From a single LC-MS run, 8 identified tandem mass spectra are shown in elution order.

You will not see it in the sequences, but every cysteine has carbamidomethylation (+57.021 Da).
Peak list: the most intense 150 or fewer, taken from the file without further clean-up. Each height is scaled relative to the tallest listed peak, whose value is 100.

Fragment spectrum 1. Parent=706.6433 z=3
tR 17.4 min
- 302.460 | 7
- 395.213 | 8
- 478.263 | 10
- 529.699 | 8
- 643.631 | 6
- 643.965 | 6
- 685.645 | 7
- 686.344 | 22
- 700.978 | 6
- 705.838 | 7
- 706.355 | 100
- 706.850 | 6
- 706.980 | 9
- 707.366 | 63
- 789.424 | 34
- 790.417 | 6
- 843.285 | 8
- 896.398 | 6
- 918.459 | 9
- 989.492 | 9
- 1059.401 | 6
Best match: [Acetyl]-M[Oxidation]HENSGETGGAAESGGLRGDK, probability 0.90
PTMs: acetylation on the N-terminus and oxidation on M1 | Chemical formula: C82H132N28O36S | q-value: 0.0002 | Protein's organism: Nasonia vitripennis | Neutral mass: 2116.908 Da | Order not fixed by the main ion series: M1-H2, E3-E7, T8-G10, S14-K21
Interpreted peaks:
| m/z | ion |
|---|---|
| 789.424 | y8 |
| 395.213 | y8 2+ |
| 918.459 | y9 |
| 989.492 | y10 |
| 896.398 | y19 2+ |
| 843.285 | b7 |
| 529.699 | b10 2+ |
| 700.978 | prec-NH3 3+ |

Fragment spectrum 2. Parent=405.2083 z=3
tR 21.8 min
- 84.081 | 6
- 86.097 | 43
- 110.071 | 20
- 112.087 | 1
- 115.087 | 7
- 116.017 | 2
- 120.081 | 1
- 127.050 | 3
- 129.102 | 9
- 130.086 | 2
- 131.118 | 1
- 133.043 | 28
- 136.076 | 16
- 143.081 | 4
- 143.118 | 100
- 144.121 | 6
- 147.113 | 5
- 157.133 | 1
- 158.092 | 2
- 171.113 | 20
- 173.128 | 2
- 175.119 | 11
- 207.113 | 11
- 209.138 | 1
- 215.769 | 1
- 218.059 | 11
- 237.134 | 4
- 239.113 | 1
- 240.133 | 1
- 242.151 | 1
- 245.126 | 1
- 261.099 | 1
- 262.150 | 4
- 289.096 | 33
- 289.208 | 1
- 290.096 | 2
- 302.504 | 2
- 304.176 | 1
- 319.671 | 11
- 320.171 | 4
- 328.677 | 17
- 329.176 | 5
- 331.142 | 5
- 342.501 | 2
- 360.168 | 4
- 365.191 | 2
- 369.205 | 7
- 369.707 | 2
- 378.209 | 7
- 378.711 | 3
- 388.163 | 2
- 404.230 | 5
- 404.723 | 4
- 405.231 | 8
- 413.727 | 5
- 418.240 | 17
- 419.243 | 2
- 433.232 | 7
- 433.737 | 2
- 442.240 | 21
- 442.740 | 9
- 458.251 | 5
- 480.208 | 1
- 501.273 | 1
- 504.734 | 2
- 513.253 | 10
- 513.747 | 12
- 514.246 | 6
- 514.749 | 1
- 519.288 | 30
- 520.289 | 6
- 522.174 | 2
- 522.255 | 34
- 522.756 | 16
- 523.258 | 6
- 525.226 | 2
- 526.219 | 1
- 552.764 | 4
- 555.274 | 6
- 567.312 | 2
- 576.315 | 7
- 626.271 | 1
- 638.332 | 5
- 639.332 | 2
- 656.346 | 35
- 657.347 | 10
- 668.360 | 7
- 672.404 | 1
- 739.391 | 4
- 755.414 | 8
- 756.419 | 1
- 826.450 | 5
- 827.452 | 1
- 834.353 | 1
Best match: GLCGAVHTGVSR, probability 0.99
PTMs: only the fixed ones | Chemical formula: C49H84N18O16S | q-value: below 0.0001 | Protein's organism: Nasonia vitripennis | Neutral mass: 1212.603 Da | Order not fixed by the main ion series: G1-L2, G9-V10
Interpreted peaks:
| m/z | ion |
|---|---|
| 175.119 | y1 |
| 262.150 | y2 |
| 418.240 | y4 |
| 519.288 | y5 |
| 656.346 | y6 |
| 328.677 | y6 2+ |
| 755.414 | y7 |
| 378.209 | y7 2+ |
| 826.450 | y8 |
| 413.727 | y8 2+ |
| 442.240 | y9 2+ |
| 522.255 | y10 2+ |
| 171.113 | b2 |
| 331.142 | b3 |
| 388.163 | b4 |
| 158.092 | y1-NH3 |
| 245.126 | y2-NH3 |
| 501.273 | y5-H2O |
| 638.332 | y6-H2O |
| 319.671 | y6-H2O 2+ |
| 369.205 | y7-H2O 2+ |
| 433.232 | y9-H2O 2+ |
| 513.253 | y10-H2O 2+ |
| 513.747 | y10-NH3 2+ |
| 143.118 | a2 |
| 360.168 | a4 |
| 209.138 | internal VH-CO |
| 218.059 | internal CG |
| 237.134 | internal VH |
| 239.113 | internal HT |
| 289.096 | internal CGA |
| 365.191 | internal GAVH |
| 86.097 | immonium L/I |
| 110.071 | immonium H |
| 112.087 | immonium R-NH3 |
| 133.043 | immonium C(cam) |
| 144.121 | a2 isotope |
| 290.096 | internal CGA isotope |
| 320.171 | y6-H2O 2+ isotope |
| 329.176 | y6 2+ isotope |
| 369.707 | y7-H2O 2+ isotope |
| 378.711 | y7 2+ isotope |
| 419.243 | y4 isotope |
| 433.737 | y9-H2O 2+ isotope |
| 442.740 | y9 2+ isotope |
| 514.246 | y10-NH3 2+ isotope |
| 514.749 | y10-NH3 2+ 2nd isotope |
| 520.289 | y5 isotope |
| 522.756 | y10 2+ isotope |
| 523.258 | y10 2+ 2nd isotope |
| 639.332 | y6-H2O isotope |
| 657.347 | y6 isotope |
| 756.419 | y7 isotope |
| 827.452 | y8 isotope |

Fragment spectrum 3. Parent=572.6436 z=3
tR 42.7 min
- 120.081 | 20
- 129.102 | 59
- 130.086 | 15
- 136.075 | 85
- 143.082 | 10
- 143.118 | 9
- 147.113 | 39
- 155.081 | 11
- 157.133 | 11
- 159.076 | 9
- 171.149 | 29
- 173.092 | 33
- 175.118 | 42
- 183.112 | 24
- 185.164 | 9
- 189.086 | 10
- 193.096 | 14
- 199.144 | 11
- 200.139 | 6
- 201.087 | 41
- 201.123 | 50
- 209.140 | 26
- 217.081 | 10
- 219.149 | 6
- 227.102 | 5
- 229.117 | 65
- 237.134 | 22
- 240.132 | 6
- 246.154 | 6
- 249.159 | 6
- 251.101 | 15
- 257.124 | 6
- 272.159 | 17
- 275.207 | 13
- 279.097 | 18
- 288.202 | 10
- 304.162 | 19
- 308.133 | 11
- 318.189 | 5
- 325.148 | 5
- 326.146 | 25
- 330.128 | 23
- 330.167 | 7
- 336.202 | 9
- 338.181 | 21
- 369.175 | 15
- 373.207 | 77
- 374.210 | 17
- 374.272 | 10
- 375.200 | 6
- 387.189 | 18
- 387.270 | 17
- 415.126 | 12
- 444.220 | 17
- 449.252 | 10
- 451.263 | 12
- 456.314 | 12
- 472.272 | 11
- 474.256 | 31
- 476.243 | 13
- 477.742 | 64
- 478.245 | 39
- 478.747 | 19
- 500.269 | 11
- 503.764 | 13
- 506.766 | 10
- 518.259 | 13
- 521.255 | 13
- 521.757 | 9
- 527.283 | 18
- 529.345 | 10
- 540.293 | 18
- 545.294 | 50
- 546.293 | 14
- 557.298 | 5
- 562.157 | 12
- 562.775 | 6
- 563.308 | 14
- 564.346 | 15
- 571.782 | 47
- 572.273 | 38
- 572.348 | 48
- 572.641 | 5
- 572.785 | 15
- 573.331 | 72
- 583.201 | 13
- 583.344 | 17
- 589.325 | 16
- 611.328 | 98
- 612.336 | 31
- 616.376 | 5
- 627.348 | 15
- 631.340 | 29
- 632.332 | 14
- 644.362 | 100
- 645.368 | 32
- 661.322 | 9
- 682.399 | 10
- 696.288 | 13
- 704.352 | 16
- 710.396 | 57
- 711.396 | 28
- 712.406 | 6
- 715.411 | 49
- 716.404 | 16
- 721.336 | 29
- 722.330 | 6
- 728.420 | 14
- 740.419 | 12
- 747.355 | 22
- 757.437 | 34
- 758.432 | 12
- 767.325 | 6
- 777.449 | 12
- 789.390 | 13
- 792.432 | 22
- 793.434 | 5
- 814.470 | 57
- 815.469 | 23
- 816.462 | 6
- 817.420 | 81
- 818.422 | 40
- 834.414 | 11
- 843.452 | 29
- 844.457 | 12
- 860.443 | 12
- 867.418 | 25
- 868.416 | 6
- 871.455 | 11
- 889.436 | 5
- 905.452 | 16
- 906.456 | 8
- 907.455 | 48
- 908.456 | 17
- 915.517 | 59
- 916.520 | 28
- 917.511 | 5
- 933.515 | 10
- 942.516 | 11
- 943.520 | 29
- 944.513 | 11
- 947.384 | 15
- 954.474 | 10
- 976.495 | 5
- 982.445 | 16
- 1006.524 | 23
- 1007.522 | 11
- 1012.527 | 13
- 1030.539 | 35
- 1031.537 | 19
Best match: HVVFGAVVDGM[Oxidation]DVVKK, probability 0.99
PTMs: oxidation on M11 | Chemical formula: C77H126N20O22S | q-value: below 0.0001 | Protein's organism: Nasonia vitripennis | Neutral mass: 1714.909 Da | Order not fixed by the main ion series: H1-V2, F4-G5, G10-V13
Interpreted peaks:
| m/z | ion |
|---|---|
| 147.113 | y1 |
| 275.207 | y2 |
| 374.272 | y3 |
| 792.432 | y7 |
| 907.455 | y8 |
| 1006.524 | y9 |
| 503.764 | y9 2+ |
| 237.134 | b2 |
| 336.202 | b3 |
| 540.293 | b5 |
| 611.328 | b6 |
| 710.396 | b7 |
| 129.102 | y1-H2O |
| 130.086 | y1-NH3 |
| 456.314 | y4-NH3 |
| 843.452 | y8-CH4SO |
| 889.436 | y8-H2O |
| 318.189 | b3-H2O |
| 209.140 | a2 |
| 682.399 | a7 |
| 572.641 | prec 3+ |
| 120.081 | immonium F |
| 612.336 | b6 isotope |
| 711.396 | b7 isotope |
| 793.434 | y7 isotope |
| 844.457 | y8-CH4SO isotope |
| 908.456 | y8 isotope |
| 1007.522 | y9 isotope |
Another precursor seems to contribute: LDTGLVATPEK (2+), giving b2 229.117, b3 330.167, y3 373.207, b4 387.189, y4 474.256, b5 500.269, y5 545.294, y6 644.362, y8 814.470, y9 915.517, y10 1030.539

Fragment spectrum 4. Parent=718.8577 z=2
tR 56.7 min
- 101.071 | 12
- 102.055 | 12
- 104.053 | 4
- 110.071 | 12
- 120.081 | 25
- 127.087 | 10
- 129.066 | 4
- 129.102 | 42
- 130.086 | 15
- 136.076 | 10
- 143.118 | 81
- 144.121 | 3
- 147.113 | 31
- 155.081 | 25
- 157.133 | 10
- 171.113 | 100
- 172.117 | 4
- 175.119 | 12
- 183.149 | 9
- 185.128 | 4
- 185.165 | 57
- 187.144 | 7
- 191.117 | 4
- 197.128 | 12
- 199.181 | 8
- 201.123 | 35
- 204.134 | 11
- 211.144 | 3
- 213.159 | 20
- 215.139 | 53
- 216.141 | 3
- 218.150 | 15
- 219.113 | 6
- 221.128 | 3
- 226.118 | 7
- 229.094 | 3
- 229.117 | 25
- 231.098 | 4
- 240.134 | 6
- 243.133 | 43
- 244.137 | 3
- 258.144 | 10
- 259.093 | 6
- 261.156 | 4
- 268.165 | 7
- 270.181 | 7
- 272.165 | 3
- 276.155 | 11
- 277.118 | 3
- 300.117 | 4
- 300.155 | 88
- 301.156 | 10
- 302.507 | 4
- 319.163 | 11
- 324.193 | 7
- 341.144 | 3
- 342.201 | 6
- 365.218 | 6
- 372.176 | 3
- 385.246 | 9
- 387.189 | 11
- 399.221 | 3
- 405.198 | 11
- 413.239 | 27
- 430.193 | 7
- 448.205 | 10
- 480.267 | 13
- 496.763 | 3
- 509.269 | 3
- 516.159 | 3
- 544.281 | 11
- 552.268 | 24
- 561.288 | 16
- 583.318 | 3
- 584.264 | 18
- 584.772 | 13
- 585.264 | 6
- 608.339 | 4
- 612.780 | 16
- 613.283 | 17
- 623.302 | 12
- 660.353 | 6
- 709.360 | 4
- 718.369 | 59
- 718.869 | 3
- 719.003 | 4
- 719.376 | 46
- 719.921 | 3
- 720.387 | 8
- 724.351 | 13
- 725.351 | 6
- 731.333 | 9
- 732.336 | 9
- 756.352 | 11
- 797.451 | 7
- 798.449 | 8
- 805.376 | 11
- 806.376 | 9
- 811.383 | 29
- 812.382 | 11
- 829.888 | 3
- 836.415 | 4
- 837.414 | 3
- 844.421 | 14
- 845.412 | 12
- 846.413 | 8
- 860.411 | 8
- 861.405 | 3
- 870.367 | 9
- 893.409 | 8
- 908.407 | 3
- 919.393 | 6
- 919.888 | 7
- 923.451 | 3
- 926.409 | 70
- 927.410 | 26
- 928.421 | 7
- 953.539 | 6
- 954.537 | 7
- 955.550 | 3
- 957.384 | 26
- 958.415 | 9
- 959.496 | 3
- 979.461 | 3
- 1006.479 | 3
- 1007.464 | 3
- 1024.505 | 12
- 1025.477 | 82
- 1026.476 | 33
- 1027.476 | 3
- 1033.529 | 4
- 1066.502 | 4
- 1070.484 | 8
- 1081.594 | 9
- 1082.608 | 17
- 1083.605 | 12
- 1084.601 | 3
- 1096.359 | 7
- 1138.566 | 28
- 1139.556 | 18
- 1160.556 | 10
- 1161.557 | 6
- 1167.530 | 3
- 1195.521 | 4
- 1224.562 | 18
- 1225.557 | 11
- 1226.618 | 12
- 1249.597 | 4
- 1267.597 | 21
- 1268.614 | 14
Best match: VLGPLSNM[Oxidation]DEFAK, probability 0.99
PTMs: oxidation on M8 | Chemical formula: C63H101N15O21S | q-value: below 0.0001 | Protein's organism: Nasonia vitripennis | Neutral mass: 1435.701 Da | Order not fixed by the main ion series: V1-L2, L5-S6, N7-E10
Interpreted peaks:
| m/z | ion |
|---|---|
| 147.113 | y1 |
| 218.150 | y2 |
| 365.218 | y3 |
| 870.367 | y7 |
| 1070.484 | y9 |
| 1167.530 | y10 |
| 584.264 | y10 2+ |
| 1224.562 | y11 |
| 612.780 | y11 2+ |
| 213.159 | b2 |
| 270.181 | b3 |
| 129.102 | y1-H2O |
| 130.086 | y1-NH3 |
| 201.123 | y2-NH3 |
| 1006.479 | y9-CH4SO |
| 552.268 | y10-CH4SO 2+ |
| 1160.556 | y11-CH4SO |
| 185.165 | a2 |
| 102.055 | immonium E |
| 104.053 | immonium M |
| 120.081 | immonium F |
| 613.283 | y11 2+ isotope |
| 1161.557 | y11-CH4SO isotope |
| 1225.557 | y11 isotope |
Another precursor seems to contribute: SSNKDQALLIGAGVTLHEAVK (3+), giving y5 583.318, b7 731.333, y7 797.451, y9 953.539, y11 1081.594

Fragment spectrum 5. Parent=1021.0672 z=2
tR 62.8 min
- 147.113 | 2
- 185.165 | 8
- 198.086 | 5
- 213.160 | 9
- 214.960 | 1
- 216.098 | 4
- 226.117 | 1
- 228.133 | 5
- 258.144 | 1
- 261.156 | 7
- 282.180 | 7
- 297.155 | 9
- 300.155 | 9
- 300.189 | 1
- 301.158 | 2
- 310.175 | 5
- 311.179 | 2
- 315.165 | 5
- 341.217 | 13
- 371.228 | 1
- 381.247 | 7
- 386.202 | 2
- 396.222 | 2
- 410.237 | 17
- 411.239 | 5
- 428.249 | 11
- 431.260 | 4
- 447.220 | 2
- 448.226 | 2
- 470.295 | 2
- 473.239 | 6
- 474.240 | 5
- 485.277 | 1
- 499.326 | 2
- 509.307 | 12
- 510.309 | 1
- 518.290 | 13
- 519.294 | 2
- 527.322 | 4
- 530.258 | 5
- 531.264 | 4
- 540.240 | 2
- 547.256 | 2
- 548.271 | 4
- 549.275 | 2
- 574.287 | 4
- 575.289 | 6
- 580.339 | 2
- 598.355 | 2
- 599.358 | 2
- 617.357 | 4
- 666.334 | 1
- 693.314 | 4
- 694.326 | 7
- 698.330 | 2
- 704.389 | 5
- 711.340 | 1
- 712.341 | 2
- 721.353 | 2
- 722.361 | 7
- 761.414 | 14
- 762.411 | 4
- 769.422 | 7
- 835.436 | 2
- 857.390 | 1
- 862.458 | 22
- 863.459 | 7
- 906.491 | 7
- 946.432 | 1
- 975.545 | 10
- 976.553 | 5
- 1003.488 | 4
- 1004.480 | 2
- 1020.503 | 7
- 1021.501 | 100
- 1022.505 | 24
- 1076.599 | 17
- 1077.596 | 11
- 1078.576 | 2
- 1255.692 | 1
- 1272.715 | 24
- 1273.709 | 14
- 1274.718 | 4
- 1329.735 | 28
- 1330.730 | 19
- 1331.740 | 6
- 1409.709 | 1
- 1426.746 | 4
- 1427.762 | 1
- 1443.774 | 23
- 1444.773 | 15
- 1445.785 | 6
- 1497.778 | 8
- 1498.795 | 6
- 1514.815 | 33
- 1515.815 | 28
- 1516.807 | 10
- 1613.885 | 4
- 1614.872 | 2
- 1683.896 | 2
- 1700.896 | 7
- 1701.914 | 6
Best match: IVQSVANGPVTITGSVSGLNK, probability 0.99
PTMs: none | Chemical formula: C88H153N25O30 | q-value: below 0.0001 | Protein's organism: Nasonia vitripennis | Neutral mass: 2040.120 Da | Order not fixed by the main ion series: I1-V2, P9-V10, G18-L19
Interpreted peaks:
| m/z | ion |
|---|---|
| 147.113 | y1 |
| 261.156 | y2 |
| 431.260 | y4 |
| 518.290 | y5 |
| 617.357 | y6 |
| 704.389 | y7 |
| 761.414 | y8 |
| 862.458 | y9 |
| 975.545 | y10 |
| 1076.599 | y11 |
| 1272.715 | y13 |
| 1329.735 | y14 |
| 1443.774 | y15 |
| 1514.815 | y16 |
| 1613.885 | y17 |
| 213.160 | b2 |
| 341.217 | b3 |
| 428.249 | b4 |
| 527.322 | b5 |
| 598.355 | b6 |
| 769.422 | b8 |
| 1255.692 | y13-NH3 |
| 1426.746 | y15-NH3 |
| 1497.778 | y16-NH3 |
| 1683.896 | y18-NH3 |
| 410.237 | b4-H2O |
| 509.307 | b5-H2O |
| 580.339 | b6-H2O |
| 185.165 | a2 |
| 499.326 | a5 |
| 198.086 | internal QS-H2O |
| 216.098 | internal QS |
| 228.133 | internal VQ |
| 258.144 | internal SVA |
| 297.155 | internal VQS-H2O |
| 315.165 | internal VQS |
| 386.202 | internal QSVA |
| 411.239 | b4-H2O isotope |
| 510.309 | b5-H2O isotope |
| 519.294 | y5 isotope |
| 599.358 | b6 isotope |
| 762.411 | y8 isotope |
| 863.459 | y9 isotope |
| 976.553 | y10 isotope |
| 1077.596 | y11 isotope |
| 1273.709 | y13 isotope |
| 1274.718 | y13 2nd isotope |
| 1330.730 | y14 isotope |
| 1331.740 | y14 2nd isotope |
| 1427.762 | y15-NH3 isotope |
| 1444.773 | y15 isotope |
| 1445.785 | y15 2nd isotope |
| 1515.815 | y16 isotope |
| 1516.807 | y16 2nd isotope |

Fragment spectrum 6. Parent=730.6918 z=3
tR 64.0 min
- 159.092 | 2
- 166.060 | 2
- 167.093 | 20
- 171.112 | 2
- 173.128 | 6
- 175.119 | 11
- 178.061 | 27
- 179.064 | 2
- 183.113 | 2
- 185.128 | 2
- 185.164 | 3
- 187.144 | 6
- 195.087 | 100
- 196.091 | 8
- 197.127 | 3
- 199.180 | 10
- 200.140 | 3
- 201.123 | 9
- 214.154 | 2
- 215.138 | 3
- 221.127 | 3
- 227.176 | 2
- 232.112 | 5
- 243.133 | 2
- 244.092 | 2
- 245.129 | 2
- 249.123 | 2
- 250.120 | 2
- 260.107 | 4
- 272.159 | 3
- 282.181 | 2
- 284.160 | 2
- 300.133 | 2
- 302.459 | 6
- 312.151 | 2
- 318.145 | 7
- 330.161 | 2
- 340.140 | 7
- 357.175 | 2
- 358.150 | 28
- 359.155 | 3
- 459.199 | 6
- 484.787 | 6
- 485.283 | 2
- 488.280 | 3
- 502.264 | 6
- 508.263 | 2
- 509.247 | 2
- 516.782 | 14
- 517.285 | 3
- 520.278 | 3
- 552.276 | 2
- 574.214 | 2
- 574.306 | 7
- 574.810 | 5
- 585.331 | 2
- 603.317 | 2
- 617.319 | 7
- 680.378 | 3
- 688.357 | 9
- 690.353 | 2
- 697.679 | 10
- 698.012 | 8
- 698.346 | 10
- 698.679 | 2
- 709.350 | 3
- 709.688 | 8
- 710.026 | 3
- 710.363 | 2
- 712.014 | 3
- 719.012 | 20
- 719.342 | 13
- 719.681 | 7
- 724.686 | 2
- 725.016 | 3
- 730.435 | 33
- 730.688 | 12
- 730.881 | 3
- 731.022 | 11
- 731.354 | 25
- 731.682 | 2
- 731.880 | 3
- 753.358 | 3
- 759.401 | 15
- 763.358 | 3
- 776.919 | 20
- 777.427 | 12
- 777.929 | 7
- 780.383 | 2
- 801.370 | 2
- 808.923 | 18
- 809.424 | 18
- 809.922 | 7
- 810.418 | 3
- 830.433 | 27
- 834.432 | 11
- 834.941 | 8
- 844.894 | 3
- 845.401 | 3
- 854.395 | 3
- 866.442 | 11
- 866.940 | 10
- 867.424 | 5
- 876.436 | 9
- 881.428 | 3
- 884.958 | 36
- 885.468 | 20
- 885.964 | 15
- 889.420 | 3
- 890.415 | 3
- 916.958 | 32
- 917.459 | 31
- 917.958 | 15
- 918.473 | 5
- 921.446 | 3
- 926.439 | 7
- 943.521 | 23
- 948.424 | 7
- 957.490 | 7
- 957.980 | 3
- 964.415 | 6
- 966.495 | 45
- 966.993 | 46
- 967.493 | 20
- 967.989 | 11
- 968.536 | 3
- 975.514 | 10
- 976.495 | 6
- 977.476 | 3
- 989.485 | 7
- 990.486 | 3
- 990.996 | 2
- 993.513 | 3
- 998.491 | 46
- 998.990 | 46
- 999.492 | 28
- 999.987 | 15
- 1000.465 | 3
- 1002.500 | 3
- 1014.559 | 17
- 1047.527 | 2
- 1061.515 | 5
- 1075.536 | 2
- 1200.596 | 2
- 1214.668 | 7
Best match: GHYTDGAELVDNVM[Oxidation]EVIRR, probability 0.90
PTMs: oxidation on M14 | Chemical formula: C92H148N28O32S | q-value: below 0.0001 | Protein's organism: Nasonia vitripennis | Neutral mass: 2189.054 Da | Order not fixed by the main ion series: G1-H2, G6-E8, L9-V10, N12-R18
Interpreted peaks:
| m/z | ion |
|---|---|
| 175.119 | y1 |
| 516.782 | y8 2+ |
| 574.306 | y9 2+ |
| 680.378 | y11 2+ |
| 808.923 | y14 2+ |
| 866.442 | y15 2+ |
| 916.958 | y16 2+ |
| 998.491 | y17 2+ |
| 195.087 | b2 |
| 358.150 | b3 |
| 459.199 | b4 |
| 574.214 | b5 |
| 1014.559 | y8-H2O |
| 484.787 | y8-CH4SO 2+ |
| 508.263 | y8-NH3 2+ |
| 776.919 | y14-CH4SO 2+ |
| 834.432 | y15-CH4SO 2+ |
| 884.958 | y16-CH4SO 2+ |
| 966.495 | y17-CH4SO 2+ |
| 989.485 | y17-H2O 2+ |
| 340.140 | b3-H2O |
| 167.093 | a2 |
| 330.161 | a3 |
| 724.686 | prec-H2O 3+ |
| 730.688 | prec 3+ |
| 244.092 | internal DGA |
| 196.091 | b2 isotope |
| 359.155 | b3 isotope |
| 517.285 | y8 2+ isotope |
| 574.810 | y9 2+ isotope |
| 725.016 | prec-H2O 3+ isotope |
| 731.022 | prec 3+ isotope |
| 731.354 | prec 3+ 2nd isotope |
| 731.682 | prec 3+ 3rd isotope |
| 777.427 | y14-CH4SO 2+ isotope |
| 777.929 | y14-CH4SO 2+ 2nd isotope |
| 809.424 | y14 2+ isotope |
| 809.922 | y14 2+ 2nd isotope |
| 810.418 | y14 2+ 3rd isotope |
| 834.941 | y15-CH4SO 2+ isotope |
| 866.940 | y15 2+ isotope |
| 917.459 | y16 2+ isotope |
| 917.958 | y16 2+ 2nd isotope |
| 966.993 | y17-CH4SO 2+ isotope |
| 967.493 | y17-CH4SO 2+ 2nd isotope |
| 967.989 | y17-CH4SO 2+ 3rd isotope |
| 998.990 | y17 2+ isotope |
| 999.492 | y17 2+ 2nd isotope |
| 999.987 | y17 2+ 3rd isotope |

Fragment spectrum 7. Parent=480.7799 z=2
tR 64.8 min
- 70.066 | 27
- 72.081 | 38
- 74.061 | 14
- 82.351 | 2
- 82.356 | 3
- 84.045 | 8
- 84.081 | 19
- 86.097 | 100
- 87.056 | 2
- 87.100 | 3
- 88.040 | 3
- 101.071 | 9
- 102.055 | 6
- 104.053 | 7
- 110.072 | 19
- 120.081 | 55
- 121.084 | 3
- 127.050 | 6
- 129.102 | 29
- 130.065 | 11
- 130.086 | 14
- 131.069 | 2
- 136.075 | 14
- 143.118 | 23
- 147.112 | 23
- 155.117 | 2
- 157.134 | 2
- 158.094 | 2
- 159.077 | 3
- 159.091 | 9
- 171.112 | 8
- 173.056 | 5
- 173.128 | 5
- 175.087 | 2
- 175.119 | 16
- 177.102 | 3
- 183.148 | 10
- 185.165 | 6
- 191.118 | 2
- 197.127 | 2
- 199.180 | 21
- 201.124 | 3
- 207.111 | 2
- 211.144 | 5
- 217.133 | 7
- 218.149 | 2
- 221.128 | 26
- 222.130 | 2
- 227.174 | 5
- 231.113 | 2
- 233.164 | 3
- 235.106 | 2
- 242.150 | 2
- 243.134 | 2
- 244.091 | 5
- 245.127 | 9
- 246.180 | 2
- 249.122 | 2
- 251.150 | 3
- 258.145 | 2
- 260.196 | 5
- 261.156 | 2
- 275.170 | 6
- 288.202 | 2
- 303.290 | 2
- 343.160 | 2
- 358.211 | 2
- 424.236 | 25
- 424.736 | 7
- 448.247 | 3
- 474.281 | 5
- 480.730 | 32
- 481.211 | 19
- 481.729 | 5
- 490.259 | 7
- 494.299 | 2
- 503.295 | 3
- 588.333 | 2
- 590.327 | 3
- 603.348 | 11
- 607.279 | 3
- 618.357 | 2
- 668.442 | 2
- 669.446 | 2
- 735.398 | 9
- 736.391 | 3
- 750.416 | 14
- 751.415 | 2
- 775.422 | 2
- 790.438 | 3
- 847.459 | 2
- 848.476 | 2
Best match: LPFIDTVR, probability 0.98
PTMs: none | Chemical formula: C45H73N11O12 | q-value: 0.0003 | Protein's organism: Nasonia vitripennis | Neutral mass: 959.545 Da | Order not fixed by the main ion series: D5-V7
Interpreted peaks:
| m/z | ion |
|---|---|
| 175.119 | y1 |
| 490.259 | y4 |
| 603.348 | y5 |
| 750.416 | y6 |
| 847.459 | y7 |
| 424.236 | y7 2+ |
| 211.144 | b2 |
| 358.211 | b3 |
| 158.094 | y1-NH3 |
| 183.148 | a2 |
| 173.128 | internal TV-CO |
| 201.124 | internal TV |
| 217.133 | internal PF-CO |
| 245.127 | internal PF |
| 70.066 | immonium P |
| 72.081 | immonium V |
| 74.061 | immonium T |
| 86.097 | immonium L/I |
| 88.040 | immonium D |
| 120.081 | immonium F |
| 87.100 | immonium L/I isotope |
| 121.084 | immonium F isotope |
| 424.736 | y7 2+ isotope |
| 751.415 | y6 isotope |

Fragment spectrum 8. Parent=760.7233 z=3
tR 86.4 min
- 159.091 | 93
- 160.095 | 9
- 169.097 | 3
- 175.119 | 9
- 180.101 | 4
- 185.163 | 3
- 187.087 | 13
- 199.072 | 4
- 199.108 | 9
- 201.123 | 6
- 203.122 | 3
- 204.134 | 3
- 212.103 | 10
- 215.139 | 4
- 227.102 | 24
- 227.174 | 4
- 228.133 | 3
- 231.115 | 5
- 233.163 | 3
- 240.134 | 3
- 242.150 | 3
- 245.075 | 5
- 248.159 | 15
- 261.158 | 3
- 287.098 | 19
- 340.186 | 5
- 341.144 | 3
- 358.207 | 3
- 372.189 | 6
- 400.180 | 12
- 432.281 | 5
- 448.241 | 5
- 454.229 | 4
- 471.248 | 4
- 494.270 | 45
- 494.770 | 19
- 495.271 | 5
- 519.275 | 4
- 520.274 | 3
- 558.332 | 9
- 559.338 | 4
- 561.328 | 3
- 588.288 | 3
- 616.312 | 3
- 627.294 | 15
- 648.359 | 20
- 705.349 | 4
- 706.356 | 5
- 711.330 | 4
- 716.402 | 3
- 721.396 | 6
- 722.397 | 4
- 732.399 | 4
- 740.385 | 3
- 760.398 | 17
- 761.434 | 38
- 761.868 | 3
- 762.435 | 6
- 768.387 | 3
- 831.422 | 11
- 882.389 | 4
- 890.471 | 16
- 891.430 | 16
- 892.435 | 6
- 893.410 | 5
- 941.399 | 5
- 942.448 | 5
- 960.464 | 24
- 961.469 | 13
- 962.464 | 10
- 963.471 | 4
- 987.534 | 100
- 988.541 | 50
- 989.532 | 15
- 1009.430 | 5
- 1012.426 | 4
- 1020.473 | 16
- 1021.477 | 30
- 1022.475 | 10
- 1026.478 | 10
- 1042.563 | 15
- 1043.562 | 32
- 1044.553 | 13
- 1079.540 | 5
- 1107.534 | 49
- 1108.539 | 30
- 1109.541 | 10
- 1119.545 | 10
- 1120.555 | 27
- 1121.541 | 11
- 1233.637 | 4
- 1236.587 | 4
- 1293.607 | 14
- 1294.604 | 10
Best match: KLDM[Oxidation]IVDEFWPEISEAITK, probability 0.99
PTMs: oxidation on M4 | Chemical formula: C104H162N22O33S | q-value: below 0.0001 | Protein's organism: Nasonia vitripennis | Neutral mass: 2279.148 Da | Order not fixed by the main ion series: K1-V6, E12-I13, A16-I17, T18-K19
Interpreted peaks:
| m/z | ion |
|---|---|
| 248.159 | y2 |
| 432.281 | y4 |
| 561.328 | y5 |
| 648.359 | y6 |
| 890.471 | y8 |
| 987.534 | y9 |
| 494.270 | y9 2+ |
| 716.402 | b6 |
| 831.422 | b7 |
| 960.464 | b8 |
| 1107.534 | b9 |
| 1293.607 | b10 |
| 340.186 | b3-NH3 |
| 942.448 | b8-H2O |
| 1079.540 | a9 |
| 199.108 | internal PE-CO |
| 201.123 | internal IS |
| 215.139 | internal IT |
| 227.102 | internal PE |
| 245.075 | internal DE |
| 627.294 | internal PEISEA |
| 159.091 | immonium W |
| 160.095 | immonium W isotope |
| 494.770 | y9 2+ isotope |
| 495.271 | y9 2+ 2nd isotope |
| 961.469 | b8 isotope |
| 988.541 | y9 isotope |
| 1108.539 | b9 isotope |
| 1109.541 | b9 2nd isotope |
| 1294.604 | b10 isotope |

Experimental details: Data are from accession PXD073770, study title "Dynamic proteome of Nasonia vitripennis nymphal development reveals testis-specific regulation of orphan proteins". The biological source of the sample is Nasonia vitripennis. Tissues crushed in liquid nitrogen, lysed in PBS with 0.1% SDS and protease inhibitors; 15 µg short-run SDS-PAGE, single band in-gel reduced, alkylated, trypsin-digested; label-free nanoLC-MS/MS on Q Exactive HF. Protein digestion was performed with trypsin. For these measurements the instrument was Q Exactive HF.